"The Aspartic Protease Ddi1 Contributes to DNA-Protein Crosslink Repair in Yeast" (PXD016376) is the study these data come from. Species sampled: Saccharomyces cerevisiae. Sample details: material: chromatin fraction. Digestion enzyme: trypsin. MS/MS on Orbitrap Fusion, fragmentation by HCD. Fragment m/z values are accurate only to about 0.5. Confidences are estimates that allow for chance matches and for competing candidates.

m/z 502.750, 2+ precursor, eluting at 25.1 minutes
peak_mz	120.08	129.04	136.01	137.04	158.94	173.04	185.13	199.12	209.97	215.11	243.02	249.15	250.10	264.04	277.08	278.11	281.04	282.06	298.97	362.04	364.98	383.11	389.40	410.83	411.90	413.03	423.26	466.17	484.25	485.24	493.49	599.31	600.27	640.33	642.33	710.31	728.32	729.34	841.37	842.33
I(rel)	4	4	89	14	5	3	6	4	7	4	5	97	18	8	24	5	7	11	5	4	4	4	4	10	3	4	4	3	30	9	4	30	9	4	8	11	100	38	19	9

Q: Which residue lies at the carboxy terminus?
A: Arginine, R.

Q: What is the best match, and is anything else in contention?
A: YLEDTTPR[+10.0083] - high, 99%

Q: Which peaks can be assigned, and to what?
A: y1 (185.13); y2 (282.06); y3 (383.11); y4 (484.25); y5 (599.31); y6 (728.32); y7 (841.37); b2 (277.08); y4-H2O (466.17); y6-H2O (710.31); a2 (249.15); y4 13C (485.24); y5 13C (600.27); y6 13C (729.34); y7 13C (842.33)

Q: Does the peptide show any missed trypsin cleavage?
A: Count: 0.

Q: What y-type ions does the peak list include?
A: y1, y2, y3, y4, y5, y6 and y7.

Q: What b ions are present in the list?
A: b2.